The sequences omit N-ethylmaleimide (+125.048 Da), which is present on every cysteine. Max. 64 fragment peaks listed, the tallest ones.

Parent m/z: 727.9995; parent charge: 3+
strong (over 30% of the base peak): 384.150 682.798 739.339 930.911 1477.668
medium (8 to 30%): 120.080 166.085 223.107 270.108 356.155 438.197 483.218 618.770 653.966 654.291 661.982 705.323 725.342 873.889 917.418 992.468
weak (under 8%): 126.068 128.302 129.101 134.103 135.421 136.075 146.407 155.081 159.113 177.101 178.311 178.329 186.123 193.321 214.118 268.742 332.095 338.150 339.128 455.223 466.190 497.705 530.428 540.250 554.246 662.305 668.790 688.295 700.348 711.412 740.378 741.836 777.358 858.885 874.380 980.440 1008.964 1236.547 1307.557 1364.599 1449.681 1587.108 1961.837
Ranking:
1) SVEM[Oxidation]HHEQLEAGLPGDNVGF 0.65
2) SVEMHH[Oxidation]EQLEAGLPGDNVGF 0.15
3) SVEMH[Oxidation]HEQLEAGLPGDNVGF 0.15
Observed mass: 2180.977 Da
Assignments for the first candidate: Imm-F = 120.080, int. PG = 155.081, a2 = 159.113, y1 = 166.085, int. NV-CO = 186.123, int. NV = 214.118, y2 = 223.107, int. PGD = 270.108, int. PGDN = 384.150, int. PGDNV = 483.218, b8(2+) = 497.705, b9(2+) = 554.246, b10(2+) = 618.770, b11(2+) = 654.291, b12(2+) = 682.798, y7-NH3 = 688.295, y7 = 705.323, b13(2+) = 739.339, b16(2+) = 873.889, b17(2+) = 930.911, b18(2+) = 980.440, b19(2+) = 1008.964, b10 = 1236.547, b11 = 1307.557, b12 = 1364.599, a13 = 1449.681, b13 = 1477.668

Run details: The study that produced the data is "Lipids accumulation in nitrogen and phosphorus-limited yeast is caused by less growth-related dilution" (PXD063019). Species listed for the study: Yarrowia lipolytica and Rhodotorula toruloides. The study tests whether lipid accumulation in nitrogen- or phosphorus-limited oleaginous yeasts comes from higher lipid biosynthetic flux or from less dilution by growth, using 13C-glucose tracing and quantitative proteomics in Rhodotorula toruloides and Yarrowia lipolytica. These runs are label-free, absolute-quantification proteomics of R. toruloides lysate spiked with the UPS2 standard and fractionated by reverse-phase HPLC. Experimental condition: strain: IFO0880; material: cells; method: label-free data-dependent acquisition, Orbitrap Fusion Lumos. Digestion enzyme: trypsin. For these spectra the fragmentation method was HCD.